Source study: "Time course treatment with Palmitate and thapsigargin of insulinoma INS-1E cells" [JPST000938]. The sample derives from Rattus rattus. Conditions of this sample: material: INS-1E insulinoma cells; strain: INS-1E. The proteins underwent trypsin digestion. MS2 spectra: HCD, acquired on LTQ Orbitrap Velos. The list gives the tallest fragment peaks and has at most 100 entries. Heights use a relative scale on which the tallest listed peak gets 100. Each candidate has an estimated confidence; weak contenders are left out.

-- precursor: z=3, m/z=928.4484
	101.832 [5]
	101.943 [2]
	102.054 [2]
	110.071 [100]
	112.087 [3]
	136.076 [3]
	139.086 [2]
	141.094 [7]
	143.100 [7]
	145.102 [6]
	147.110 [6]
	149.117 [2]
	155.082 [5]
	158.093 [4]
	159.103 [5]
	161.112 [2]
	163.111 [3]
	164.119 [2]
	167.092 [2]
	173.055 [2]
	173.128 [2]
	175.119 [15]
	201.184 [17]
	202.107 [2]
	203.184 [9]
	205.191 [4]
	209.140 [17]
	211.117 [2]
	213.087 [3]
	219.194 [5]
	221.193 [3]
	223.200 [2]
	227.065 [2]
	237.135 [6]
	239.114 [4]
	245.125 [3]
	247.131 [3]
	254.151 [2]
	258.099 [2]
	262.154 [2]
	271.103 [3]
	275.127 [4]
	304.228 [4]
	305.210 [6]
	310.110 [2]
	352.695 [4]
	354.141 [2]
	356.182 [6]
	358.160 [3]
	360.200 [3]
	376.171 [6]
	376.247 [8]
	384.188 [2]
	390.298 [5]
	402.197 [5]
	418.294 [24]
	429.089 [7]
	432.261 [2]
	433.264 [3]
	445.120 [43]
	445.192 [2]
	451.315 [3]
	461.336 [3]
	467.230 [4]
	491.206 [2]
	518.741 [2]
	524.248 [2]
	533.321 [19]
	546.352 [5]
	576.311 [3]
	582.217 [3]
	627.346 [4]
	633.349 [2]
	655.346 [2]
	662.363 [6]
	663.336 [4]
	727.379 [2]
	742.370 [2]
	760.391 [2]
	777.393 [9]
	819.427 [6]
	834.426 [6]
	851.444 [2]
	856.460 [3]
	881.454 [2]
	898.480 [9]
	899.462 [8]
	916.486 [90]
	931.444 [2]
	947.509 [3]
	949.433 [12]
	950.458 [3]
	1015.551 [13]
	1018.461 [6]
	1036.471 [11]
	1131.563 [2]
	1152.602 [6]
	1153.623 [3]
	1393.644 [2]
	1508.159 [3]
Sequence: [iTRAQ8plex]-LDEDGDSLEDTHHVPGVSGSGLSR
Match probability: 99%
Also possible: none in contention
Mods: an iTRAQ 8-plex tag on the N-terminus
Chemical formula: C108[13C]7H183N34[15N]O45
Explained intensity: 64%
Precursor neutral mass: 2782.323 Da
Order taken from the database: L8-D10, T11-H12, G16-V17, G19-S20, G21-L22
Identified fragments: 102.054 is imm(E) | 110.071 is imm(H) | 112.087 is imm(R-NH3) | 155.082 is int(PG) | 158.093 is y1-NH3 | 173.055 is int(DG) | 175.119 is y1 | 209.140 is int(HV-CO) | 211.117 is int(TH-CO) | 237.135 is int(HV) | 239.114 is int(TH) | 245.125 is y2-NH3 | 247.131 is int(HH-CO) | 254.151 is int(VPG) | 262.154 is y2 | 275.127 is int(HH) | 305.210 is intact tag | 354.141 is int(DTH) | 358.160 is int(LED) | 376.171 is int(THH) | 390.298 is a1 | 418.294 is b1 | 432.261 is y4 | 445.192 is int(DSLE) | 491.206 is int(DTHH) | 533.321 is b2 | 576.311 is y6 | 662.363 is b3 | 663.336 is y7 | 777.393 is b4 | 819.427 is y9 | 834.426 is b5 | 898.480 is y10-H2O | 899.462 is y10-NH3 | 916.486 is y10 | 931.444 is b6-H2O | 949.433 is b6 | 1015.551 is y11 | 1018.461 is b7-H2O | 1036.471 is b7 | 1131.563 is b8-H2O | 1152.602 is y12 | 1153.623 is y12 iso1 | 1393.644 is b10